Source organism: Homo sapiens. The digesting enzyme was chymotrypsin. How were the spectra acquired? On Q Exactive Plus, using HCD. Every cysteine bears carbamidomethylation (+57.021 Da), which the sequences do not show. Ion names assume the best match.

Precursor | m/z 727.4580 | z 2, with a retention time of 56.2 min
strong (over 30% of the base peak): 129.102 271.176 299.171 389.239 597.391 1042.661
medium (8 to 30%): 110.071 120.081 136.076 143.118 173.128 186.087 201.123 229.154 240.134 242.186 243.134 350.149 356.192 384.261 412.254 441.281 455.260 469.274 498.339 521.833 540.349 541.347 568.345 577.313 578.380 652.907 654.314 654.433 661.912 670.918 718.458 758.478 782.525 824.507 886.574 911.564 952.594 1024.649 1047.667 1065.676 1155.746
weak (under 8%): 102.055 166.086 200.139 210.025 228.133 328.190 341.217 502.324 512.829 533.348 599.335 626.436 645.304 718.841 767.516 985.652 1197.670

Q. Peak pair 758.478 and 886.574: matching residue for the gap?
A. For a gap of 128.096, the match is lysine (K), with residue mass 128.095.

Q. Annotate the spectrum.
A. 389.239 y3 +KEL, 502.324 y4 +I, 758.478 y7 +GAK, 886.574 y8 +K, 985.652 y9 +V, 1042.661 y10 +G, 521.833 y10 2+, 1155.746 y11 +I, 578.380 y11 2+, 186.087 b3 +AGG, 299.171 b4 +I, 412.254 b5 +I, 469.274 b6 +G, 568.345 b7 +V, 824.507 b10 +KGA, 952.594 b11 +K, 1065.676 b12 +I, 533.348 b12 2+, 597.391 b13 2+ +K, 661.912 b14 2+ +E, 243.134 y2-H2O, 1024.649 y10-H2O, 512.829 y10-H2O 2+, 1047.667 b12-H2O, 652.907 b14-H2O 2+, 271.176 a4, 384.261 a5, 441.281 a6, 540.349 a7, 718.458 precursor-H2O 2+, 200.139 internal AK, 228.133 internal GGI, 242.186 internal KI, 341.217 internal GGII, 102.055 imm(E)

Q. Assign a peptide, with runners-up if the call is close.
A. AGGIIGVKGAKIKEL
Conf.: secure

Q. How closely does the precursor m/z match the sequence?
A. Error in ppm: -0.9 (calculated m/z 727.4587).

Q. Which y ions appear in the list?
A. y3, y4, y7, y8, y9, y10 and y11.

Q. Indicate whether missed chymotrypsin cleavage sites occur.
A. None were missed.